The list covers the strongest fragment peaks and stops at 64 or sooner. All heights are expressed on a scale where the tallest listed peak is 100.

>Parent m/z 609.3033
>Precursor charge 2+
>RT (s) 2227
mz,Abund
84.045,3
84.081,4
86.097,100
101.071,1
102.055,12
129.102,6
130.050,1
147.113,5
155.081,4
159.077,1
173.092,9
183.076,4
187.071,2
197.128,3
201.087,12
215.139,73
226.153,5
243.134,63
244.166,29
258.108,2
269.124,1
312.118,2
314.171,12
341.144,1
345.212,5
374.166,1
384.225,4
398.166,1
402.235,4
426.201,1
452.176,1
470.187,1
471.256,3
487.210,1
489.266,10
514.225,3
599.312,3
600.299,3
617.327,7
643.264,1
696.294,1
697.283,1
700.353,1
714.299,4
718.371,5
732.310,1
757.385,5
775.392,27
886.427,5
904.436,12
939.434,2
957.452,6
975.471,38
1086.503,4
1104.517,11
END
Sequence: IEAEGTQSGTPK
Probability correct: 0.99
Next best: none
Monoisotopic mass: 1216.5935 Da
Explained intensity: 92%
Neutral mass: 1216.592 Da
Residues the ladder does not order: none
Ion assignments:
147.113  y1
244.166  y2
345.212  y3
402.235  y4
489.266  y5
617.327  y6
718.371  y7
775.392  y8
904.436  y9
975.471  y10
1104.517  y11
243.134  b2
314.171  b3
129.102  y1-H2O
226.153  y2-H2O
384.225  y4-H2O
471.256  y5-H2O
599.312  y6-H2O
757.385  y8-H2O
886.427  y9-H2O
1086.503  y11-H2O
215.139  a2
600.299  p-H2O^2
159.077  internal GT
173.092  internal EA-CO
183.076  internal EA-H2O
187.071  internal EG
201.087  internal EA
258.108  internal AEG
374.166  internal GTQS
84.045  imm. E-H2O
84.081  imm. K-NH3
86.097  imm. L/I
101.071  imm. Q
102.055  imm. E

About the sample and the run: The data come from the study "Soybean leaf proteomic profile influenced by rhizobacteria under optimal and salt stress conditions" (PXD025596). The sample under study is from Glycine max. Conditions of this sample: material: leaf; setting: growth chamber, vermiculite; time: 28 days after planting. Proteins were cut into peptides with trypsin. Analysis was carried out on Q Exactive HF.